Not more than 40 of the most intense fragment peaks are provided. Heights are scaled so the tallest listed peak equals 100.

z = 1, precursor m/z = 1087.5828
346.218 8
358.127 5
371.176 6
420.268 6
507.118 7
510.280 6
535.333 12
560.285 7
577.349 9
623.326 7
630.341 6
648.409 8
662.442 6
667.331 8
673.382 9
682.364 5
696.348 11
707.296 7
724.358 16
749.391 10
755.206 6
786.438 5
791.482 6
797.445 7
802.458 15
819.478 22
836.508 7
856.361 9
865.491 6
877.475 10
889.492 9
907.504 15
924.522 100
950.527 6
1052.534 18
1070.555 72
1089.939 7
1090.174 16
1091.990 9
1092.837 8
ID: HIIGRIESY (confidence 99%)
PTMs: none
Precursor mass error: -6.1 ppm
Share of listed intensity explained: 32%
Bonds covered: 5 of 8
Protein match: Repressor of RNA polymerase III transcription MAF1 homolog (MAF1, Q9H063)
Position in protein: 24-32
Fragment ions:
1070.555  prec-NH3
819.478  b7
724.358  y6
802.458  b7-NH3
577.349  b5
889.492  b8-NH3
667.331  y5
791.482  a7
950.527  y8

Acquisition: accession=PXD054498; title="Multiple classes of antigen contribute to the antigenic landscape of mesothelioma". Source organism: Homo sapiens. Experimental condition: material: pleural effusion cells; clinical group: epithelioid malignant pleural mesothelioma; extract: HLA class I peptides (W6/32 immunoprecipitation). Keep in mind that nobody digested this sample with a protease before measuring it. The instrument in this experiment was Bruker Daltonics timsTOF series.